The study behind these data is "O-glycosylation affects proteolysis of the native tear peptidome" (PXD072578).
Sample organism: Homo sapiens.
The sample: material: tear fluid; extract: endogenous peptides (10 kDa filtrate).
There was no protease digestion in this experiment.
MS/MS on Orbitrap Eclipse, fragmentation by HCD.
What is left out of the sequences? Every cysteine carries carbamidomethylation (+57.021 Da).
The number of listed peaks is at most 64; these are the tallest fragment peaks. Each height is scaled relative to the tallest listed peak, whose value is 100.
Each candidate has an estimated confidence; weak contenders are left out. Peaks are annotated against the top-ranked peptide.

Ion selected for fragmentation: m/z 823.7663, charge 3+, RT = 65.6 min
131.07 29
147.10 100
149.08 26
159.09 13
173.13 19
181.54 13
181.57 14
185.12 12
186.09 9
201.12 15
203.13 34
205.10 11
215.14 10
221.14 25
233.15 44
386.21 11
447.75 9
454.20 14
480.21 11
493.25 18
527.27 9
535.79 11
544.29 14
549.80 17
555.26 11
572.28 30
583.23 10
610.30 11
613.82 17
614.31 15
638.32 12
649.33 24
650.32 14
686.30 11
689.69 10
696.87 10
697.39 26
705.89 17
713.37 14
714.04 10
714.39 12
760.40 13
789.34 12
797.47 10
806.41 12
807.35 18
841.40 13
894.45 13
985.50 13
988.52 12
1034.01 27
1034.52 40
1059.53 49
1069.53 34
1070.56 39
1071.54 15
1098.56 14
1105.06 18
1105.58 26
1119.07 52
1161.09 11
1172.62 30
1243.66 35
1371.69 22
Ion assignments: 215.14 y2-H2O; 233.15 y2; 493.25 b8(2+); 549.80 b9(2+); 613.82 b10(2+); 649.33 b11(2+); 696.87 b12-H2O(2+); 697.39 b6; 705.89 b12(2+); 985.50 b8; 988.52 y9; 1034.01 b18(2+); 1034.52 b18(2+) M+1; 1059.53 y10; 1069.53 b19(2+); 1098.56 b9; 1119.07 b20(2+); 1161.09 b21-NH3(2+); 1172.62 y11; 1243.66 y12; 1371.69 y13
Putative peptide: KRDSPIQCIQAIAENRADAVTL
Confidence in the match: 90%
Modified residues: only the fixed ones
Calculated monoisotopic mass: 2468.2806 Da
Precursor error: -1.4 ppm
Share of listed intensity explained: 41%
Backbone bonds with an ion: 10 of 21
Protein: Lactotransferrin (LTF, P02788)
Taxon: Homo sapiens
Stretches of unproven order: K1-I6, Q7-C8, E14-D18, T21-L22